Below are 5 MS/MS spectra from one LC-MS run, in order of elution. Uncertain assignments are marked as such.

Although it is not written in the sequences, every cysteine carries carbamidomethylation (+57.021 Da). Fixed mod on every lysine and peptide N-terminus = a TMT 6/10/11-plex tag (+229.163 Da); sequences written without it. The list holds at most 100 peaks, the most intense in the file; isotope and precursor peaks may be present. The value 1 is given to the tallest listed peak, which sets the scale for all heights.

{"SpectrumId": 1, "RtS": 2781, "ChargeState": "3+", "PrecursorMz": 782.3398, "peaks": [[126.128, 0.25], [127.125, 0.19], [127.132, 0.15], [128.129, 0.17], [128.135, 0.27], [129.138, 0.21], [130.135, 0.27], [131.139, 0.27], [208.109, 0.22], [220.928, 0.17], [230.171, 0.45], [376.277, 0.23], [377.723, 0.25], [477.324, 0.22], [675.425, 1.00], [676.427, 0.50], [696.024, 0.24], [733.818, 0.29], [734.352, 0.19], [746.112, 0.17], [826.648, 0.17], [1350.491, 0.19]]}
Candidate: SENSSTQS(ph)S(ph)PEM(ox)PTTK (0.45) / SENSST(ph)QSS(ph)PEM(ox)PTTK (0.25) / SENSST(ph)QS(ph)SPEM(ox)PTTK (0.05) / other (0.25)
Annotation for the first candidate:
mz,ion
126.128,tag reporter
127.125,tag reporter
127.132,tag reporter
128.129,tag reporter
128.135,tag reporter
129.138,tag reporter
130.135,tag reporter
131.139,tag reporter
230.171,cleaved tag
376.277,y1
477.324,y2
675.425,y4
676.427,y4 isotope
734.352,b5

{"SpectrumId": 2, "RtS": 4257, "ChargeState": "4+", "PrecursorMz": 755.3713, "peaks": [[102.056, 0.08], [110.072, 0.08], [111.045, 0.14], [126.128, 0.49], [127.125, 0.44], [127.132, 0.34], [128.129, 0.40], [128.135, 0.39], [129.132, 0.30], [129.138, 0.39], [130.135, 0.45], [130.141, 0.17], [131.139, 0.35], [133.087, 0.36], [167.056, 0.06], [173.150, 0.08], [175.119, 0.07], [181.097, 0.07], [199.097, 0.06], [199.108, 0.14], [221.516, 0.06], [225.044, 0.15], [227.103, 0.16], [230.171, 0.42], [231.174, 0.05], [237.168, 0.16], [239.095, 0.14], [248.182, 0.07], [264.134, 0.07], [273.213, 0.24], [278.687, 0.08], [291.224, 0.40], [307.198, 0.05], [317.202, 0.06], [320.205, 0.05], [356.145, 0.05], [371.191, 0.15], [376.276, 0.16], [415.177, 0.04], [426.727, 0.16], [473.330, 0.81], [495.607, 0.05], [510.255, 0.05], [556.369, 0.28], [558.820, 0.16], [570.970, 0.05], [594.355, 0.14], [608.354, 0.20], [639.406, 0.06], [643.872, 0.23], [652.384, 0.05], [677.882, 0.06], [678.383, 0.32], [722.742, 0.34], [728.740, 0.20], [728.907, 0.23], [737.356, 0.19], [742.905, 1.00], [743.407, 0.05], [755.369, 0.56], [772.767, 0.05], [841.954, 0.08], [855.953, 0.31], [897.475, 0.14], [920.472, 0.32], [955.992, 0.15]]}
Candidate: SSPKEEVAS(ph)EPEEAASPTT(ph)PK (0.98)
Cleavages seen: 7 of 20
From protein: Nucleolar protein 56 (Nop56, Q9D6Z1)
Location: 528-548
Annotation:
mz,ion
102.056,Imm-E
126.128,tag reporter
127.125,tag reporter
127.132,tag reporter
128.129,tag reporter
128.135,tag reporter
129.132,tag reporter
129.138,tag reporter
130.135,tag reporter
130.141,tag reporter
131.139,tag reporter
181.097,int PT-18
199.108,int PT
227.103,int EP
230.171,cleaved tag
231.174,cleaved tag isotope
237.168,y2^2+
278.687,y3-98^2+
317.202,b1
356.145,int EPE
376.276,y1
426.727,y5^2+
473.330,y2
556.369,y3-98
558.820,b6^2+
608.354,b7^2+
643.872,b8^2+
678.383,b9-98^2+
742.905,b10-98^2+
743.407,b10-98^2+ isotope
755.369,p^4+
855.953,b12-98^2+
920.472,b13-98^2+
955.992,b14-98^2+

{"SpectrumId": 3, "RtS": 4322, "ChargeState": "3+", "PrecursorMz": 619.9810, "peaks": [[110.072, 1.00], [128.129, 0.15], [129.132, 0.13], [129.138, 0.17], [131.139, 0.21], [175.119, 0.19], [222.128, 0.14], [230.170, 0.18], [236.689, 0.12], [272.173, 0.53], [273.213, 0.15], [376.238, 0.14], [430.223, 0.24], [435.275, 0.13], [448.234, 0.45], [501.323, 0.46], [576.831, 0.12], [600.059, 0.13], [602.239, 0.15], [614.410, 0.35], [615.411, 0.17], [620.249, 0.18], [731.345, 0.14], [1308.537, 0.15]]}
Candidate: ASLLHSM(ox)PLHSS(ph)PR (0.75) / ASLLHSM(ox)PLHS(ph)SPR (0.10) / other (0.15)
From protein: CLIP-associating protein 2 (Clasp2, Q8BRT1)
Location: 994-1007
Annotation for the first candidate:
mz,ion
110.072,Imm-H
128.129,tag reporter
129.132,tag reporter
129.138,tag reporter
131.139,tag reporter
175.119,y1
230.170,cleaved tag
272.173,y2
273.213,a1
376.238,b5^2+
501.323,b3
602.239,int PLHSS(ph)
614.410,b4
615.411,b4 isotope

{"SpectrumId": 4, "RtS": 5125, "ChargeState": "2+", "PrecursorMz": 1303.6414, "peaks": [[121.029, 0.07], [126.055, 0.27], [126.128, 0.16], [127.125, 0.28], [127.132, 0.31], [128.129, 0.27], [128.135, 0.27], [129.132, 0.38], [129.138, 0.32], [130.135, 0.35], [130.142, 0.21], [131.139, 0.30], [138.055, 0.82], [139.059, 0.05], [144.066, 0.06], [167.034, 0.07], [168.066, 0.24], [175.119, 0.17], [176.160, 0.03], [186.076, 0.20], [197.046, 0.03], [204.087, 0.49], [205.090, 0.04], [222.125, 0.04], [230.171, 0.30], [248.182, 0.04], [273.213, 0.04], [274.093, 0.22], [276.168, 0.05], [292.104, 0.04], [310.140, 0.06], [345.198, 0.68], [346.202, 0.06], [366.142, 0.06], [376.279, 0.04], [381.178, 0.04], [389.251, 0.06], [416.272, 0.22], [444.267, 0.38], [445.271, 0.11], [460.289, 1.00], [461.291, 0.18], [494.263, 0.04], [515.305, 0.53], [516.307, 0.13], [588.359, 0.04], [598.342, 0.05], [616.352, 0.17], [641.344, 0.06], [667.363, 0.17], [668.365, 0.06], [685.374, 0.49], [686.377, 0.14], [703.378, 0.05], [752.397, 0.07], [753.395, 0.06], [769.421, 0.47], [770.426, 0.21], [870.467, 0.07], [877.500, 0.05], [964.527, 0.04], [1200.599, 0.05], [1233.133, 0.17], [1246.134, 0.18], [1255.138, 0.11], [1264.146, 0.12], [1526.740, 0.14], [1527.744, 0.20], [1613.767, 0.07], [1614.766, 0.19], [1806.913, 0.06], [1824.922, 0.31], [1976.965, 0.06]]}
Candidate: DVATS(ph)PISPTENNTTPPDALTR (0.65) / DVATSPIS(ph)PTENNTTPPDALTR (0.30)
From protein: Serine/threonine-protein kinase PAK 1 (Pak1, O88643)
Location: 216-237
Annotation for the first candidate:
mz,ion
126.128,tag reporter
127.125,tag reporter
127.132,tag reporter
128.129,tag reporter
128.135,tag reporter
129.132,tag reporter
129.138,tag reporter
130.135,tag reporter
130.142,tag reporter
131.139,tag reporter
175.119,y1
230.171,cleaved tag
276.168,y2
310.140,int PPD
345.198,b1
346.202,b1 isotope
381.178,int PPDA
389.251,y3
416.272,a2
444.267,b2
445.271,b2 isotope
460.289,y4
461.291,y4 isotope
494.263,int PPDAL
515.305,b3
516.307,b3 isotope
588.359,a4
598.342,b4-18
616.352,b4
685.374,b5-98
686.377,b5-98 isotope
752.397,y7-17
753.395,y7-17 isotope
769.421,y7
770.426,y7 isotope
870.467,y8
1526.740,y14
1527.744,y14 isotope
1613.767,y15

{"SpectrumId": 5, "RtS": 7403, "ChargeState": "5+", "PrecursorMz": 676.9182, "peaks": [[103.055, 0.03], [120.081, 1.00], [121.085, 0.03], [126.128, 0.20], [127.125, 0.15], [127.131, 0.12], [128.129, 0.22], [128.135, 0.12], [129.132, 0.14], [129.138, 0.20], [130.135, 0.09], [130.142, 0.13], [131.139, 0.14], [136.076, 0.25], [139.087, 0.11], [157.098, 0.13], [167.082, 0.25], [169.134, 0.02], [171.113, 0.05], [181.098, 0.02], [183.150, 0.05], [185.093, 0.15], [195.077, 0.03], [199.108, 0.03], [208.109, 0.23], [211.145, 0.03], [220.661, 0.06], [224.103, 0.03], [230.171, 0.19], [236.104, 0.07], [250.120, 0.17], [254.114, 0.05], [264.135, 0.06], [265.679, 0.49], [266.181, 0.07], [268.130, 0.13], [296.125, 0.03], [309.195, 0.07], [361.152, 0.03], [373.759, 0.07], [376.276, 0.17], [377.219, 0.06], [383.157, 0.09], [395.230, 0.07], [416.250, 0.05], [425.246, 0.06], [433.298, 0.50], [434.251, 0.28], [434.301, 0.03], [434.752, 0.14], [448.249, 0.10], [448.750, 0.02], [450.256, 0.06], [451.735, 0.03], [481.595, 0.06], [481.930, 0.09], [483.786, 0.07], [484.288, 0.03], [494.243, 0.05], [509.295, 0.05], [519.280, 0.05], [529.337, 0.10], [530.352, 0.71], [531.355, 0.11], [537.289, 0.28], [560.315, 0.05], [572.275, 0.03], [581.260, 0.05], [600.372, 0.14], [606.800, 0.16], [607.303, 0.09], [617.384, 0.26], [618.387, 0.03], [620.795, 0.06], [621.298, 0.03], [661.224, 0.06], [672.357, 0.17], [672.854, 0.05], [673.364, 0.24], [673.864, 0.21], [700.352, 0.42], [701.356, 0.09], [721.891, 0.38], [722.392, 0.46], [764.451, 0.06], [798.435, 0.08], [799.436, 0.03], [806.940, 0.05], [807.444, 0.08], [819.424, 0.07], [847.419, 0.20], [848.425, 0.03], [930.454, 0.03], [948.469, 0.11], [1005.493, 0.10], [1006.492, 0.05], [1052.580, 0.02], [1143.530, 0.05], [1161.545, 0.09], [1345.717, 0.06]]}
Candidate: GYSYFTGSS(ph)PPLS(ph)PSTPSESPTFSPGK (0.25) / GYSYFTGSS(ph)PPLSPSTPSES(ph)PTFSPGK (0.15) / GYSYFTGSS(ph)PPLSPST(ph)PSESPTFSPGK (0.10) / GYSYFTGS(ph)SPPLS(ph)PSTPSESPTFSPGK (0.05) / other (0.45)
Annotation for the first candidate:
mz,ion
120.081,Imm-F
121.085,Imm-F isotope
126.128,tag reporter
127.125,tag reporter
127.131,tag reporter
128.129,tag reporter
128.135,tag reporter
129.132,tag reporter
129.138,tag reporter
130.135,tag reporter
130.142,tag reporter
131.139,tag reporter
136.076,Imm-Y
157.098,int PS-28
167.082,int PS-18
171.113,int TP-28
181.098,int TP-18
183.150,int PL-28
185.093,int PS
199.108,int TP
211.145,int PL
230.171,cleaved tag
265.679,y3^2+
266.181,y3^2+ isotope
309.195,y4^2+
376.276,y1
433.298,y2
434.301,y2 isotope
450.256,b2
509.295,a3
519.280,b3-18
530.352,y3
531.355,y3 isotope
537.289,b3
617.384,y4
618.387,y4 isotope
672.357,a4
700.352,b4
701.356,b4 isotope
764.451,y5
819.424,a5
847.419,b5
848.425,b5 isotope
930.454,b6-18
948.469,b6
1005.493,b7
1006.492,b7 isotope
1161.545,b9-98

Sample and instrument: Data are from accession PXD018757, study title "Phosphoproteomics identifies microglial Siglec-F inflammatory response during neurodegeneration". The sample comes from Mus musculus. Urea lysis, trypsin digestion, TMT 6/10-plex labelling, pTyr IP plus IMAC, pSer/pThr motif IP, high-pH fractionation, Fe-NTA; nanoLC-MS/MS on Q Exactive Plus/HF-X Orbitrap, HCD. Sample details: method: TMT labelled, phosphopeptide enrichment, LC-MS/MS. Proteins were subjected to digestion with trypsin. Fragmentation was carried out by HCD.